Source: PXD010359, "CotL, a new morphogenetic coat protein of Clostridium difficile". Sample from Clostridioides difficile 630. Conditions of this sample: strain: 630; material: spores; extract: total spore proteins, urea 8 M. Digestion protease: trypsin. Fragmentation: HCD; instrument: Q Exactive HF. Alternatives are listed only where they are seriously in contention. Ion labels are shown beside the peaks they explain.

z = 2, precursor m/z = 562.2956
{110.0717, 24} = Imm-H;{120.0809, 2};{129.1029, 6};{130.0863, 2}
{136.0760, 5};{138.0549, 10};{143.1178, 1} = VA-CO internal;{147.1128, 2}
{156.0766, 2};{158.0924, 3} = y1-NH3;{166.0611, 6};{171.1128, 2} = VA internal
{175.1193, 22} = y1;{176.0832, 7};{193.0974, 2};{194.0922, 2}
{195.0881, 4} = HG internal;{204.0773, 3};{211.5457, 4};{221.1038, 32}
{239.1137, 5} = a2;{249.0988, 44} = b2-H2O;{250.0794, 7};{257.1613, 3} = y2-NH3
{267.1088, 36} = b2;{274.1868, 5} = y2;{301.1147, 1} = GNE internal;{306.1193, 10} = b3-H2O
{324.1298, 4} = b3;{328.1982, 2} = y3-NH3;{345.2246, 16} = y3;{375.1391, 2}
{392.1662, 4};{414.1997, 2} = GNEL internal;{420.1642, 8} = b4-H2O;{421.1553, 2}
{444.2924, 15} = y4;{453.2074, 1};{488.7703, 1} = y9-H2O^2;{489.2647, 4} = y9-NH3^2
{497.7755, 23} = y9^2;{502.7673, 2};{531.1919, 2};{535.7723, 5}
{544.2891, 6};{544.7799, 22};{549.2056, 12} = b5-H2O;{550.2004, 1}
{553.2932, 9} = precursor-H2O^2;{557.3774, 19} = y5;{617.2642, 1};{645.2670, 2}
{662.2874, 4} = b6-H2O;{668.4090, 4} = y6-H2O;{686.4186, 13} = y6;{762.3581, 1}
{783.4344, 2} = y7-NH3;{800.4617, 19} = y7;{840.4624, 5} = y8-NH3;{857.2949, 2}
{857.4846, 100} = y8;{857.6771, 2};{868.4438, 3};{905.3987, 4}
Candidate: EHGNELVAVR
Estimated confidence: 0.99
Other candidates: nothing close
Modifications: none | Chemical formula: C47H78N16O16 | Monoisotopic mass: 1122.5782 Da | Precursor error: -1.4 ppm | Matched intensity: 73% | Bonds covered: 9 of 9 | Measured neutral mass: 1122.577 Da